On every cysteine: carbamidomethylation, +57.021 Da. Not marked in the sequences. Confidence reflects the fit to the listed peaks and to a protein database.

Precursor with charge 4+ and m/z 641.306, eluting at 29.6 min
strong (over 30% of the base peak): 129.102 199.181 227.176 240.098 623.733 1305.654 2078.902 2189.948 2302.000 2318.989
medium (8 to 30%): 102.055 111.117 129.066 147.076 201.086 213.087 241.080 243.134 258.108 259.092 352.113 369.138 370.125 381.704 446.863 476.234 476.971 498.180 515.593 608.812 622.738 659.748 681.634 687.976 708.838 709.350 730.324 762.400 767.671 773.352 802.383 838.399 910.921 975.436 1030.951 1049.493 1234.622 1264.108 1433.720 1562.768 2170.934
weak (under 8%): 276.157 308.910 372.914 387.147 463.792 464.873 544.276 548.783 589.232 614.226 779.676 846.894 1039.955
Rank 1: ILEQEEEEEQAGKTGEASKKEEA (99%)
Modified residues: none
Theoretical neutral mass: 2561.1981 Da
Intensity explained: 57%
Protein match: Serrate RNA effector molecule homolog (Srrt, Q99MR6)
Order taken from the database: E3-Q4, G12-K13, T14-E16, A17-K19, K20-A23
Fragment annotation: 102.06 -> imm(E), 129.07 -> AG internal, 199.18 -> a2, 201.09 -> y2-H2O, 227.18 -> b2, 240.10 -> EQ-H2O internal, 241.08 -> EE-H2O internal, 243.13 -> LE internal, 258.11 -> EQ internal, 259.09 -> EE internal, 369.14 -> EQE-H2O internal, 381.70 -> y7²⁺, 387.15 -> EQE internal, 476.23 -> y4, 608.81 -> y12-H2O²⁺, 708.84 -> y14-NH3²⁺, 762.40 -> y7, 910.92 -> y17²⁺, 975.44 -> y18²⁺, 1030.95 -> y19-H2O²⁺, 1039.96 -> y19²⁺, 1049.49 -> y10, 1234.62 -> y12, 1305.65 -> y13, 1433.72 -> y14, 1562.77 -> y15, 2078.90 -> y19, 2189.95 -> y20-NH3, 2318.99 -> y21-NH3

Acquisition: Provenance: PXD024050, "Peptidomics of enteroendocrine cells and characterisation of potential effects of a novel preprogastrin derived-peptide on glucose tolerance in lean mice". The analysed material came from Mus musculus. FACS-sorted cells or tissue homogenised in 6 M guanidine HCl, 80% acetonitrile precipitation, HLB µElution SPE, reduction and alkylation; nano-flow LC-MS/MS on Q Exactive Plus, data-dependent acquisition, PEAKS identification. No digest: the peptides were measured without adding a protease.